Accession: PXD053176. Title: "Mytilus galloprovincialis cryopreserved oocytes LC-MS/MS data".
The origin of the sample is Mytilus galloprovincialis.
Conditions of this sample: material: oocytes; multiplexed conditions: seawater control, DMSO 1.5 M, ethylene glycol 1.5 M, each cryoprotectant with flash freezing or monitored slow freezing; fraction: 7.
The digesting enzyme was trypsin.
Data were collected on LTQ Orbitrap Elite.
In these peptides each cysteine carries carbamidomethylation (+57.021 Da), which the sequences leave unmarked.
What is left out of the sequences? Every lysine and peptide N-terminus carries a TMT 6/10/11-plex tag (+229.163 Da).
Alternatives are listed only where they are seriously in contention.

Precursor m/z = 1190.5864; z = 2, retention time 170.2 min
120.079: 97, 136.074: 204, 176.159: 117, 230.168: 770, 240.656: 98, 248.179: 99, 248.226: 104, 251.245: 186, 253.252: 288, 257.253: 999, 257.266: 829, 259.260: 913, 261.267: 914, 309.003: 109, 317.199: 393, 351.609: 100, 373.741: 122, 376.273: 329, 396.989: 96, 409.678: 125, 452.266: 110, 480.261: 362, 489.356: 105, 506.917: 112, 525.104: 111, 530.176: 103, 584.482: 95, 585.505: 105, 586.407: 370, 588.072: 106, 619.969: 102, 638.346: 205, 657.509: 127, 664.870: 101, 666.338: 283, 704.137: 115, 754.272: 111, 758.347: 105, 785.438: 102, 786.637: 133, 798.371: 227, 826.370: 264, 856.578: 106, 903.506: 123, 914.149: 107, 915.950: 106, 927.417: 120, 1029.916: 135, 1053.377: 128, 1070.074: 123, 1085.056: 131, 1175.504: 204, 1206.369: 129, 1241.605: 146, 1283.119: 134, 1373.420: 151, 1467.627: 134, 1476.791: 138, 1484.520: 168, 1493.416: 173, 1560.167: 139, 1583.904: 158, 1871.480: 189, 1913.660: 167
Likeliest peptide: SYWCWYAGEQSFPLK 99%
Modified residues: only the fixed ones
Formula: C108[13C]8H160N22[15N]2O28S
Share of listed intensity explained: 29%
Bond coverage: 8 of 14
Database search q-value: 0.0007
Organism: Mytilus galloprovincialis
Measured neutral mass: 2379.158 Da
Order not shown by the fragments: W5-Y6, A7-F12
Annotated peaks: 230.168 tag ion, 317.199 b1, 586.407 y3, 480.261 b2, 376.273 y1, 666.338 b3, 826.370 b4, 798.371 a4, 638.346 a3, 1175.504 b6, 136.074 imm. Y, 452.266 a2, 489.356 y2, 120.079 imm. F